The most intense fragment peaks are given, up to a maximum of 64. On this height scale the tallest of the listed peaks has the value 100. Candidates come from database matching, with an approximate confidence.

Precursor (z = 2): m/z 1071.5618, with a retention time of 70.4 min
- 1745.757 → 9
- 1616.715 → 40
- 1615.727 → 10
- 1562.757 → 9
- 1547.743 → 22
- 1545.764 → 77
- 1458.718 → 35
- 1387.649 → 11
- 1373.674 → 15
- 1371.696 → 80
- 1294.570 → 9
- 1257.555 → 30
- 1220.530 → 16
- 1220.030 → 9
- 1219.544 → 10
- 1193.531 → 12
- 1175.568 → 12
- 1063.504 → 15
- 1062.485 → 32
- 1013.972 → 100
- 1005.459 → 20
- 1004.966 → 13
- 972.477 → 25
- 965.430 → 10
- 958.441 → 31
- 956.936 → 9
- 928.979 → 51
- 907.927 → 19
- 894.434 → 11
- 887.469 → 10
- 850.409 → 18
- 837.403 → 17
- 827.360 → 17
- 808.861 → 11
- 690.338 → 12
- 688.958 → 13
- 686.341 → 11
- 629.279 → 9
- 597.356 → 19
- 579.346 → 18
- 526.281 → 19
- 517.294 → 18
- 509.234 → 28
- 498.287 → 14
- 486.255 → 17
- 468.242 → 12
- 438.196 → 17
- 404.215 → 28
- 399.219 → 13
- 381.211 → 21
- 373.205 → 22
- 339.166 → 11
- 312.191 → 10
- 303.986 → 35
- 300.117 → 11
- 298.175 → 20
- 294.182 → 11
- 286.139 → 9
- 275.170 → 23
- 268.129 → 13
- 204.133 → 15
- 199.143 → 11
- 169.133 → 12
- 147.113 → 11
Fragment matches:
| m/z | ion |
|---|---|
| 147.113 | y1 |
| 204.133 | y2 |
| 275.170 | y3 |
| 404.215 | y4 |
| 517.294 | y5 |
| 887.469 | y8 |
| 1175.568 | y10 |
| 1371.696 | y12 |
| 686.341 | y12^2 |
| 1458.718 | y13 |
| 1545.764 | y14 |
| 928.979 | y17^2 |
| 972.477 | y18^2 |
| 199.143 | b2 |
| 597.356 | b6 |
| 579.346 | b6-18 |
| 268.129 | int SPT-18 |
| 286.139 | int SPT |
| 294.182 | int PTI-18 |
| 312.191 | int PTI |
| 399.219 | int SPTI |
| 486.255 | int PTISS |
Peptide call: VVSPTISSPVC(cam)QEQLIEAGK (99%)
PTMs: carbamidomethylation on C11; Protein: Talin 2 (TLN2, F1MQI1); Position in protein: 725-744; Taxon: Bos taurus

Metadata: This sample is of Bos taurus origin. Experimental condition: material: testes parenchyma. Digestion of the proteins employed trypsin. Which instrument and fragmentation? Q Exactive and HCD.